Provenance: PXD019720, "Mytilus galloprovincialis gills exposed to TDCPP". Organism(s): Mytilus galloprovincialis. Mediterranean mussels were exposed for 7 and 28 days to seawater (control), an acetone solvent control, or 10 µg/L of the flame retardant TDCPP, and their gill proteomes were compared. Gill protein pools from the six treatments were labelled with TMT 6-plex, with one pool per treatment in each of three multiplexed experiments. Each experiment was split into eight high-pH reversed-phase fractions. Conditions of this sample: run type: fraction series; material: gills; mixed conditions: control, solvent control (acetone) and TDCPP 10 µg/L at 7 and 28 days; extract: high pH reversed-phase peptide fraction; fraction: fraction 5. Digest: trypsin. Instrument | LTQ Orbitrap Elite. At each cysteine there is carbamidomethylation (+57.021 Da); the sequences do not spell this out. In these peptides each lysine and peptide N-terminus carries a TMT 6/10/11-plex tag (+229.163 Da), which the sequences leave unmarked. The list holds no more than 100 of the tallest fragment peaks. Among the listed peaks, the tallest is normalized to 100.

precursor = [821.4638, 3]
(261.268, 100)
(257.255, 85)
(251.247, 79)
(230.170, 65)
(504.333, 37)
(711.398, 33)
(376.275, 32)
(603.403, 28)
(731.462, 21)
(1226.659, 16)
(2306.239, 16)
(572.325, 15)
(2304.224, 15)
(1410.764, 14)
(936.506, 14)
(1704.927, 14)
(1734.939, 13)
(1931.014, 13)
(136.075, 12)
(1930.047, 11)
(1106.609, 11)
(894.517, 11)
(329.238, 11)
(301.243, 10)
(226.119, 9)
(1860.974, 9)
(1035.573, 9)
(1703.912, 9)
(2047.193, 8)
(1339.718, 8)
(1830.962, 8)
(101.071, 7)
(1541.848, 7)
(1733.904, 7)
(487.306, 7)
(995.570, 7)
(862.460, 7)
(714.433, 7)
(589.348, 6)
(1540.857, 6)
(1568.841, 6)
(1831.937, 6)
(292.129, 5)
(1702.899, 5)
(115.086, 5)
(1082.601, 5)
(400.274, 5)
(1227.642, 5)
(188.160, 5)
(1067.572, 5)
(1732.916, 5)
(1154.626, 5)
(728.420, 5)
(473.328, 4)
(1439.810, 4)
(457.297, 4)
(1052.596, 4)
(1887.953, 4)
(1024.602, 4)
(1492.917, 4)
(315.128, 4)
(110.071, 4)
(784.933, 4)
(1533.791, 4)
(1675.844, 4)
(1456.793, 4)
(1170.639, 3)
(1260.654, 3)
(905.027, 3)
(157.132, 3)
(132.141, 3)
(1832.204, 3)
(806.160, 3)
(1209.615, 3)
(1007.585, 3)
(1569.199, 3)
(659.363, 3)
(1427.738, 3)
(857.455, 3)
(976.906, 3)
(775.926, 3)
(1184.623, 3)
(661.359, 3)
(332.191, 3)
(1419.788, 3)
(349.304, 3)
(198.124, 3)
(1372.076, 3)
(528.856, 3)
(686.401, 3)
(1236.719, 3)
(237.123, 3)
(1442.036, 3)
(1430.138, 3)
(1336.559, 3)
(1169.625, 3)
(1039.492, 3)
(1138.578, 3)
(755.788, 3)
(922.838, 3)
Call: VAGDRPQVAIGSSTYQVQK
P(correct): 0.99
Modifications: only the fixed ones
Elemental formula: C102[13C]8H182N28[15N]2O33
Error: +0.0 ppm
Backbone bonds with an ion: 16 of 18
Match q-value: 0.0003
Neutral mass: 2461.370 Da
Fragment assignments: 101.071 [imm Q], 136.075 [imm Y], 230.170 [intact tag], 301.243 [a1], 329.238 [b1], 376.275 [y1], 400.274 [b2], 457.297 [b3], 487.306 [y2-NH3], 504.333 [y2], 572.325 [b4], 603.403 [y3], 661.359 [y10-H2O++], 711.398 [b5-NH3], 714.433 [y4-NH3], 728.420 [b5], 731.462 [y4], 775.926 [b14-H2O++], 784.933 [b14++], 857.455 [b15-H2O++], 894.517 [y5], 936.506 [b7-NH3], 995.570 [y6], 1024.602 [a8], 1035.573 [b8-NH3], 1052.596 [b8], 1067.572 [y18++], 1082.601 [y7], 1106.609 [b9-NH3], 1169.625 [y8], 1209.615 [y9-NH3], 1226.659 [y9], 1236.719 [b10], 1339.718 [y10], 1410.764 [y11], 1540.857 [a14], 1541.848 [a14 isotope], 1568.841 [b14], 1734.939 [y14]